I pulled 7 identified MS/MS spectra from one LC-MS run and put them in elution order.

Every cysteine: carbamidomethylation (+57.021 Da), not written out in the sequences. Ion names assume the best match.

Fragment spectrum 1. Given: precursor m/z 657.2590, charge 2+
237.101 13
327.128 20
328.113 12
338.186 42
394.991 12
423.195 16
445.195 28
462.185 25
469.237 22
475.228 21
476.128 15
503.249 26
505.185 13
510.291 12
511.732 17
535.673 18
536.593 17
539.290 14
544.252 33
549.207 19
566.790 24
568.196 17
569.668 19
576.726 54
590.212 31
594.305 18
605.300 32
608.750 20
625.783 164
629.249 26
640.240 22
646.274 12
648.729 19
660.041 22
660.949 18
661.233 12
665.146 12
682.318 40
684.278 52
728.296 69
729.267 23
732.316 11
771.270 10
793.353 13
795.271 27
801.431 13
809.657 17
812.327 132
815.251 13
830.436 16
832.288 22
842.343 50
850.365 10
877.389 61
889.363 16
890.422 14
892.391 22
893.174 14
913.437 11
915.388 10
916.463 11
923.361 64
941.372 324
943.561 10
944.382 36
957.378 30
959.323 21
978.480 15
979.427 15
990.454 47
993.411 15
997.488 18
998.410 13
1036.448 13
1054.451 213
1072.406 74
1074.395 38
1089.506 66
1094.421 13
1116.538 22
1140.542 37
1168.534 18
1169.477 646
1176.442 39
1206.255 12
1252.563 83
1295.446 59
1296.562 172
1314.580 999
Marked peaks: y2 338.186, b6-H2O 568.196, y10-NH3^2 576.726, y6 728.296, y7 842.343, y8 957.378, b10-NH3 959.323, y9 1072.406, y10 1169.477
Best candidate: GSPDDNSMGDYR 0.90
Formula: C51H76N16O23S
Taxon: Phytophthora nicotianae
Measured neutral mass: 1312.503 Da
Likely co-fragmented peptide: M(ox)LIEQCTEM(ox)K, 2+, precursor 657.79. Ions: y3 423.195, y6 812.327, b7 892.391, y7 941.372

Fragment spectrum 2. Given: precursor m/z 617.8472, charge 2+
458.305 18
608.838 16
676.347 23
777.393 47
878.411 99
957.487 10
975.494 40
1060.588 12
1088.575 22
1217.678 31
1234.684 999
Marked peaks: y4 458.305, prec-H2O^2 608.838, b5 676.347, b6 777.393, b8-H2O 957.487, b8 975.494, y9-H2O 1060.588, b9 1088.575, prec 1234.684
Best candidate: RYNEITPTLK 0.90
Formula: C55H91N15O17
Measured neutral mass: 1233.680 Da

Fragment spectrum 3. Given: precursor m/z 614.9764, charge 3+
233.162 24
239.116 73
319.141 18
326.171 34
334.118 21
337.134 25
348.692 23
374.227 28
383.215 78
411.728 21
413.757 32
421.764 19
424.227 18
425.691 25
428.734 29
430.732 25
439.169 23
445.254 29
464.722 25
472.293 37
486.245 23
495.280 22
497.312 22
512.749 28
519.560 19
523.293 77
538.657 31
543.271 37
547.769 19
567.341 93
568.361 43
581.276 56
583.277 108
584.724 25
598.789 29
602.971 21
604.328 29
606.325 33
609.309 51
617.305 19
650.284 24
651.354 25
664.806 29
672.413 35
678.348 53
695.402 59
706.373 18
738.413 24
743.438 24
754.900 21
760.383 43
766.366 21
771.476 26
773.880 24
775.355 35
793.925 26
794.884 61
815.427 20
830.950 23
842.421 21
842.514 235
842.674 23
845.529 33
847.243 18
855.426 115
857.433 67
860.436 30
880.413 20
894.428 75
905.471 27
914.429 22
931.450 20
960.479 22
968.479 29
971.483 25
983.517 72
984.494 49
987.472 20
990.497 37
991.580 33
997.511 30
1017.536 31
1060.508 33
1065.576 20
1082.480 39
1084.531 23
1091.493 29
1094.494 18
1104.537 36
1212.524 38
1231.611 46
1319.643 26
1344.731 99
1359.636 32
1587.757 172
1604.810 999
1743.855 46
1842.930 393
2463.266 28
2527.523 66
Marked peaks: b2 239.116, y3 383.215, internal YLF 424.227, b8-NH3^2 486.245, y5 567.341, prec-NH3^3 609.309, y6 695.402, b7-H2O 842.421, y7 855.426, b7 860.436, y9 1084.531, y10 1231.611, y13 1604.810, prec 1842.930
Best candidate: THPYLFTQCQAIHAR 0.99
Formula: C82H123N25O22S
Measured neutral mass: 1841.907 Da

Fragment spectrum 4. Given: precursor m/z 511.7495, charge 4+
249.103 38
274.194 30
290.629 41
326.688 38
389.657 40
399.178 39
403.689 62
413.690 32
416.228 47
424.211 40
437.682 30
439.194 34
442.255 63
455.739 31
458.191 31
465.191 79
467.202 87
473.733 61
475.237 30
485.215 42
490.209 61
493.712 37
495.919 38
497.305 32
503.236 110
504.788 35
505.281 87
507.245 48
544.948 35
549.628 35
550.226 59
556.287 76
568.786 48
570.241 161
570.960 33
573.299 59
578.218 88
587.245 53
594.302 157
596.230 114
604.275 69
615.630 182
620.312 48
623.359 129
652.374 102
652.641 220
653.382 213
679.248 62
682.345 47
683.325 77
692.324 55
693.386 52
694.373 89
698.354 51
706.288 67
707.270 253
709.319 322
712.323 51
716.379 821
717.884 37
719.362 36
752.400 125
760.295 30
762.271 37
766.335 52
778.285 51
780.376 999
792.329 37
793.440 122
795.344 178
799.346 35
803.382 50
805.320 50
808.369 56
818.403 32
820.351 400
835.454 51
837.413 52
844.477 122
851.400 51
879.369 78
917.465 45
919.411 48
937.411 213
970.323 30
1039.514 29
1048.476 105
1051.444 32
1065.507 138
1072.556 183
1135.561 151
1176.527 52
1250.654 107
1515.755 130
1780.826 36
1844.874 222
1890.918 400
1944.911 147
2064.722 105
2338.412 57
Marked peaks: b7-NH3^2 389.657, internal QDVD 458.191, b9^2 503.236, prec-H2O^4 507.245, y9^2 568.786, y4 570.241, y15^3 615.630, y5 683.325, y6-CH4SO 716.379, y6 780.376, y7-CH4SO 844.477, y8 1039.514, y12 1515.755, y15 1844.874
Best candidate: AQDVDHELPMKPITM(ox)M(ox)R 0.90
Formula: C85H142N24O28S3
Measured neutral mass: 2042.969 Da

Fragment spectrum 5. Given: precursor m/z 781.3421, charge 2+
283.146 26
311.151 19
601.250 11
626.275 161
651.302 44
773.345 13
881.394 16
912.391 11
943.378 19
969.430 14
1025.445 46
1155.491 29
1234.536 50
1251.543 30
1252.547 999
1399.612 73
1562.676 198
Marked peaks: a2 283.146, y11^2 626.275, y5 651.302, y7 881.394, y9 1025.445, y11 1251.543
Best candidate: YFPEGSTEPEDYK 0.90
Formula: C71H96N14O26
Measured neutral mass: 1560.670 Da

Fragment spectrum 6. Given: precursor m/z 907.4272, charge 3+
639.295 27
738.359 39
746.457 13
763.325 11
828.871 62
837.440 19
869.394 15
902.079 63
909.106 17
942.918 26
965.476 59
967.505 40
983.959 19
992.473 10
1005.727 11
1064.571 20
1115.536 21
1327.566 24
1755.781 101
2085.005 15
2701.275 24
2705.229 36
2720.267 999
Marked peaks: y5 639.295, y6 738.359, b13-NH3^2 763.325, b14^2 828.871, y7 837.440, b15-H2O^2 869.394, y8 965.476, y9 1064.571, b11 1327.566, b15 1755.781, prec 2720.267
Best candidate: EIYHHVTCATDSQNVQVVFNACK 0.90
Formula: C116H178N34O38S2
Measured neutral mass: 2719.260 Da

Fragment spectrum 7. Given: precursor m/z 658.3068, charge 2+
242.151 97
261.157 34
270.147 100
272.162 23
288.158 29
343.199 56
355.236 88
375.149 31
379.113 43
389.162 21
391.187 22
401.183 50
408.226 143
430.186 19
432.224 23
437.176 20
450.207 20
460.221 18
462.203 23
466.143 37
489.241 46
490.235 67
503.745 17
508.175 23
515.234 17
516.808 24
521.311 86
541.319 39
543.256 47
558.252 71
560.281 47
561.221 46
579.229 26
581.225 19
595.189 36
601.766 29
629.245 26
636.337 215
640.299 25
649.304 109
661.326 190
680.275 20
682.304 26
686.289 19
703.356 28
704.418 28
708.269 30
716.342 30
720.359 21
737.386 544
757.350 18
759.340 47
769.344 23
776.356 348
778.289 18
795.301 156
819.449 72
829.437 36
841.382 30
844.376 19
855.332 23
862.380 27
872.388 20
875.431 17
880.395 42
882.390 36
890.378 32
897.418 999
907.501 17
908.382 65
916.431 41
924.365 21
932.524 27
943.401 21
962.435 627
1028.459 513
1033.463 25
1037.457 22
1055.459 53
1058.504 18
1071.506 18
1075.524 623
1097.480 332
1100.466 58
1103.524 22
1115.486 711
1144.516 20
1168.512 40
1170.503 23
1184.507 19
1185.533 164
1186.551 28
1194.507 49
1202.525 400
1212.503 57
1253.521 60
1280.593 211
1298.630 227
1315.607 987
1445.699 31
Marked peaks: y2 261.157, b3-H2O 270.147, b3 288.158, internal SMC 379.113, b4-H2O 401.183, y3 408.226, internal SSMC 466.143, internal DIFN 490.235, y4 521.311, y9^2 558.252, b5-H2O 561.221, b5 579.229, y10^2 601.766, y5 636.337, prec-H2O^2 649.304, b6 680.275, y6-NH3 720.359, y6 737.386, b7 795.301, y7-NH3 880.395, b8-H2O 890.378, y7 897.418, b8 908.382, y8 1028.459, b9-H2O 1037.457, b9 1055.459, y9-H2O 1097.480, y9 1115.486, y10-H2O 1184.507, y10 1202.525, prec 1315.607
Best candidate: LSSMCTDIFNK 0.99
Formula: C55H90N14O19S2
Measured neutral mass: 1314.599 Da
Likely co-fragmented peptide: LQIWDTAGQER, 2+, precursor 658.84. Ions: b2 242.151, b3 355.236, y3 432.224, y4 489.241, b4 541.319, y5 560.281, y6 661.326, y7 776.356, y8 962.435, y9 1075.524

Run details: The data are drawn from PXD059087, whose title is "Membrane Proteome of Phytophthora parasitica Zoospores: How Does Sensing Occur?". Organism of origin: Phytophthora nicotianae. The sample: material: zoospore flagella membrane fraction; time: zoospore stage; medium: V8 liquid medium, then 2% water agar for 7 days, zoospores released in water; extract: membrane-enriched (Mem-PER), SDS-PAGE gel band in-gel tryptic digest. Proteolytic enzyme: trypsin. MS used: timsTOF Pro.